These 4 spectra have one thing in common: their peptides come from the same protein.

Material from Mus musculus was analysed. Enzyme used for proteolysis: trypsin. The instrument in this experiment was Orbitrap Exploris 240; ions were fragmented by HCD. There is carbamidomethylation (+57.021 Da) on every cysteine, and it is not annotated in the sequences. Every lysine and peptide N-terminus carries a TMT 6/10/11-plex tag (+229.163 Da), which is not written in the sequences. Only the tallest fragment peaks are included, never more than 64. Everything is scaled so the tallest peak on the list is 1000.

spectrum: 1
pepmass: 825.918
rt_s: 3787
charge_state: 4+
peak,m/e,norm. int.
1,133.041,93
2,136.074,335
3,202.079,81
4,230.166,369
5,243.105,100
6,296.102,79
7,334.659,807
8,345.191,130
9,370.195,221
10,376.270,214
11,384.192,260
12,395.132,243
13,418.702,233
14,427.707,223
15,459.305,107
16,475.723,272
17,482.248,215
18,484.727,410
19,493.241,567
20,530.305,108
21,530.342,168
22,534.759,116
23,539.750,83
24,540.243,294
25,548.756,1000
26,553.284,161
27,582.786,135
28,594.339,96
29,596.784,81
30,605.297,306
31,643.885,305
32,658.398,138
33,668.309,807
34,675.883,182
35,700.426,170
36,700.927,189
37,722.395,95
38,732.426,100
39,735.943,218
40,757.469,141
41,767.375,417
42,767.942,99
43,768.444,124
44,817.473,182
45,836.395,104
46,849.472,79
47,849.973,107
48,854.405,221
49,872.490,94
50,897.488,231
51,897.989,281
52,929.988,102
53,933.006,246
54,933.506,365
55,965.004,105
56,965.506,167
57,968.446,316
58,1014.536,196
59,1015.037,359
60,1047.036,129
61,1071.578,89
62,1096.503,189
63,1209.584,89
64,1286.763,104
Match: DHADVSNQLYACYAIGKDVQAM[Oxidation]K 99%
Peak assignments: {"y1": 376.27, "y3": 594.34, "y4": 722.40, "y8²⁺": 675.88, "y9²⁺": 732.43, "y10²⁺": 767.94, "y11²⁺": 849.47, "y13²⁺": 965.00, "b1": 345.19, "b2": 482.25, "b3": 553.28, "b4": 668.31, "b4²⁺": 334.66, "b5": 767.38, "b5²⁺": 384.19, "b6": 854.41, "b6²⁺": 427.71, "b7": 968.45, "b7²⁺": 484.73, "b8": 1096.50, "b8²⁺": 548.76, "b9": 1209.58, "b9²⁺": 605.30, "y2-CH4SO": 459.31, "y3-CH4SO": 530.34, "y4-CH4SO": 658.40, "y5-CH4SO": 757.47, "y6-CH4SO": 872.49, "y8-CH4SO": 1286.76, "y8-CH4SO²⁺": 643.89, "y9-CH4SO²⁺": 700.43, "y10-CH4SO²⁺": 735.94, "y11-CH4SO²⁺": 817.47, "y13-CH4SO²⁺": 933.01, "b6-H2O": 836.40, "b6-H2O²⁺": 418.70, "b7-H2O²⁺": 475.72, "b8-H2O²⁺": 539.75, "b8-NH3²⁺": 540.24, "b9-NH3²⁺": 596.78, "int SN": 202.08, "int NQ": 243.11, "int YAC": 395.13, "int GKD": 530.31, "imm C(cam)": 133.04, "imm Y": 136.07, "whole tag": 230.17, "y9-CH4SO²⁺ 13C": 700.93, "y10²⁺ 13C": 768.44, "y11²⁺ 13C": 849.97, "y13-CH4SO²⁺ 13C": 933.51, "y13²⁺ 13C": 965.51}

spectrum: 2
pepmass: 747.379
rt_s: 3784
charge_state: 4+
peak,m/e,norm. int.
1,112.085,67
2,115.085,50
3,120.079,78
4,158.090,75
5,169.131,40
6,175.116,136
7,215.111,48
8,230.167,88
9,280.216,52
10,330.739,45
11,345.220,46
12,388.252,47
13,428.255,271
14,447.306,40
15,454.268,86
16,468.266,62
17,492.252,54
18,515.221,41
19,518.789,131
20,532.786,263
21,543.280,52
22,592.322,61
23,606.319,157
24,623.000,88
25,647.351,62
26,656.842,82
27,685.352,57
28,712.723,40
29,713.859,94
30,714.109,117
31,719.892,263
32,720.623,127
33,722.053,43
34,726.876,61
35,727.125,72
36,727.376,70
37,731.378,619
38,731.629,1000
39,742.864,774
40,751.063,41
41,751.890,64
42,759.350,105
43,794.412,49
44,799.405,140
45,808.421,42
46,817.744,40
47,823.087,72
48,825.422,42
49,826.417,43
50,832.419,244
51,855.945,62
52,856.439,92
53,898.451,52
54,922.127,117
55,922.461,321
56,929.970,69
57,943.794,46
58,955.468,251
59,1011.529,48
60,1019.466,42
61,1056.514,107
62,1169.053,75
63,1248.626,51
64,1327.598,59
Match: KTSCEFTGDILRTPVSEDM[Oxidation]LGR 99%
Peak assignments: {"y1": 175.12, "y3": 345.22, "y4": 492.25, "y9": 1019.47, "y13²⁺": 751.89, "b3²⁺": 388.25, "b4²⁺": 468.27, "b5²⁺": 532.79, "b6²⁺": 606.32, "b7²⁺": 656.84, "b8²⁺": 685.35, "b9²⁺": 742.86, "b10²⁺": 799.41, "b11²⁺": 855.95, "b12³⁺": 623.00, "b15³⁺": 722.05, "b16³⁺": 751.06, "b18³⁺": 832.42, "y1-NH3": 158.09, "y2-NH3": 215.11, "y4-CH4SO": 428.26, "y5-CH4SO": 543.28, "y7-CH4SO": 759.35, "y9-CH4SO": 955.47, "y10-CH4SO": 1056.51, "y13-CH4SO²⁺": 719.89, "precursor-CH4SO⁴⁺": 731.38, "int RTPV": 454.27, "imm R-NH3": 112.09, "imm F": 120.08, "whole tag": 230.17, "precursor-CH4SO⁴⁺ 13C": 731.63}

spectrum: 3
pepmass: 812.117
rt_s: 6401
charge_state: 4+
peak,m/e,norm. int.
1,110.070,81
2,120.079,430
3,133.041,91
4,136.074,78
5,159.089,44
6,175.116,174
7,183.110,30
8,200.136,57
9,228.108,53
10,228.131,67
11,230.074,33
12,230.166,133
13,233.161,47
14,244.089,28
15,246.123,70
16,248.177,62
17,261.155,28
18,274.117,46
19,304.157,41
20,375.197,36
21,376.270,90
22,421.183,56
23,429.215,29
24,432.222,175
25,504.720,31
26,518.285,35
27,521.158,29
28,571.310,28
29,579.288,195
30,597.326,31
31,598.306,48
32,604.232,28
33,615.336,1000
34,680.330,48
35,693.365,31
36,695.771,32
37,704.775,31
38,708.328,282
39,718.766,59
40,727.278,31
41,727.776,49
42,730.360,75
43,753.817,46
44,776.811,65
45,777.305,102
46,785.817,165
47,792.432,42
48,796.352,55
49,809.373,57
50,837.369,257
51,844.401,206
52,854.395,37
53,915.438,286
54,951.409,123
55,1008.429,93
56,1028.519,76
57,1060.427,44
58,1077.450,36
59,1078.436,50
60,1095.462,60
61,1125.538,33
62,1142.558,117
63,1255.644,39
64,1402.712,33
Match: SDFEENGSM[Oxidation]DNVCLFLNLANDPTIER 99%
Peak assignments: {"y1": 175.12, "y2": 304.16, "y4": 518.29, "y5": 615.34, "y6": 730.36, "y7": 844.40, "y8": 915.44, "y9": 1028.52, "y10": 1142.56, "y11": 1255.64, "y12": 1402.71, "b2": 432.22, "b3": 579.29, "b4": 708.33, "b5": 837.37, "b6": 951.41, "b7": 1008.43, "b8": 1095.46, "y5-H2O": 597.33, "y5-NH3": 598.31, "y10-NH3": 1125.54, "b8-H2O": 1077.45, "b8-NH3": 1078.44, "a4": 680.33, "a5": 809.37, "int LN-CO": 200.14, "int LN": 228.13, "int DN": 230.07, "int LF-CO": 233.16, "int EN": 244.09, "int CL-CO": 246.12, "int LF": 261.16, "int CL": 274.12, "int FLN": 375.20, "int CLF": 421.18, "imm F": 120.08, "imm C(cam)": 133.04, "whole tag": 230.17}

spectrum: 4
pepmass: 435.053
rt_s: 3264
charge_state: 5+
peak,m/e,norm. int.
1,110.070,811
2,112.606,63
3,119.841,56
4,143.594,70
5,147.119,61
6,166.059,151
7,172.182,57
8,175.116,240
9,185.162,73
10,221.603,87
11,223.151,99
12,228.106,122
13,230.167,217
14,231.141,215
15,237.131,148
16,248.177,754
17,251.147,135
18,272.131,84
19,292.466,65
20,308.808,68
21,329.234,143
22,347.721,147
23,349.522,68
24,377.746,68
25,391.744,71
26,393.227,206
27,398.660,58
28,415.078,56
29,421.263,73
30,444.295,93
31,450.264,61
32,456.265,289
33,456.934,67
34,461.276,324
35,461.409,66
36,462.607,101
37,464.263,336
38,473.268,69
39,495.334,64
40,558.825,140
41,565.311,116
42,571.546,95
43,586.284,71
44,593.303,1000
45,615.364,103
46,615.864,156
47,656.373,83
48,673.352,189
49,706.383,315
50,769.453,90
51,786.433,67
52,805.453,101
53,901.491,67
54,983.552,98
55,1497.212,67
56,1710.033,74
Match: YAEIVHLTLPDGTKR 99%
Peak assignments: {"y1": 175.12, "y8²⁺": 558.83, "y9²⁺": 615.36, "y10³⁺": 456.27, "b1": 393.23, "b2": 464.26, "b3": 593.30, "b4": 706.38, "b5": 805.45, "a3": 565.31, "imm H": 110.07, "whole tag": 230.17, "y9²⁺ 13C": 615.86}

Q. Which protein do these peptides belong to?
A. V-type proton ATPase subunit B, brain isoform (Atp6v1b2, P62814).

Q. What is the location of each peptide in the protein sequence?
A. YAEIVHLTLPDGTKR (68-82), KTSCEFTGDILRTPVSEDMLGR (109-130), SDFEENGSMDNVCLFLNLANDPTIER (246-271), DHADVSNQLYACYAIGKDVQAMK (414-436).

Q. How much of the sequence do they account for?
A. covered=86; length=511 residues; coverage=17%